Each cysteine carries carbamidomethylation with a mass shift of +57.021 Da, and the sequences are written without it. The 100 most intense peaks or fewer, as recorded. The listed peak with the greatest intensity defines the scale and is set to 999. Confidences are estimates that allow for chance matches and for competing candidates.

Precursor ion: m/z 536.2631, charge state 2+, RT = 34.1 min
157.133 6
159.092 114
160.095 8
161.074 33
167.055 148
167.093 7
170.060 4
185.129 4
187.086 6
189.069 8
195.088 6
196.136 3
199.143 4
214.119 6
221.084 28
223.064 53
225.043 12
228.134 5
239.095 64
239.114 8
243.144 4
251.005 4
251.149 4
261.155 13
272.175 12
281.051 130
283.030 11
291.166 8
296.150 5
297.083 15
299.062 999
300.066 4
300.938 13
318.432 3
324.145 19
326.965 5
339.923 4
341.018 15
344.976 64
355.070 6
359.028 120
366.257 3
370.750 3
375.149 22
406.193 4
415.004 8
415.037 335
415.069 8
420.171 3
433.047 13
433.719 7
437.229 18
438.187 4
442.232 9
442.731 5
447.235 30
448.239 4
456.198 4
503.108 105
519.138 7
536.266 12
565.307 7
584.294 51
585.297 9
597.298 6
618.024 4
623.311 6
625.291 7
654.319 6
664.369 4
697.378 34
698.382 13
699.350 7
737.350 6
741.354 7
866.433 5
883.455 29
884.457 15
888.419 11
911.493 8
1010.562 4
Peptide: GMWIHWNK - fairly high
Modifications: none | Calculated mass: 1070.5120 Da | Precursor error: -0.3 ppm | Cleavages seen: 5 of 7 | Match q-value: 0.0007 | Observed mass: 1070.512 Da | Order not fixed by the main ion series: G1-M2, N7-K8
Annotated peaks:
- W immonium, 159.092
- W immonium 13C, 160.095
- a2, 161.074
- b2, 189.069
- y2-H2O, 243.144
- y2, 261.155
- b3, 375.149
- b6 2+, 406.193
- y6-NH3 2+, 433.719
- y6 2+, 442.232
- y6 2+ 13C, 442.731
- y3, 447.235
- y3 13C, 448.239
- precursor 2+, 536.266
- y4, 584.294
- y4 13C, 585.297
- a5, 597.298
- b5, 625.291
- y5, 697.378
- y5 13C, 698.382
- y6-NH3, 866.433
- y6, 883.455
- y6 13C, 884.457

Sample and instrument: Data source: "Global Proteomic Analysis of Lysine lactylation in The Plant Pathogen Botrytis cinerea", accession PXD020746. The sample: organism: Botrytis cinerea; strain: B05.10; material: mycelium; genotype: wild type; medium: YEPD; extract: anti-lactyllysine enriched tryptic peptides. Proteins were proteolysed with trypsin. The measurements used Q Exactive HF as the mass spectrometer and HCD for fragmentation.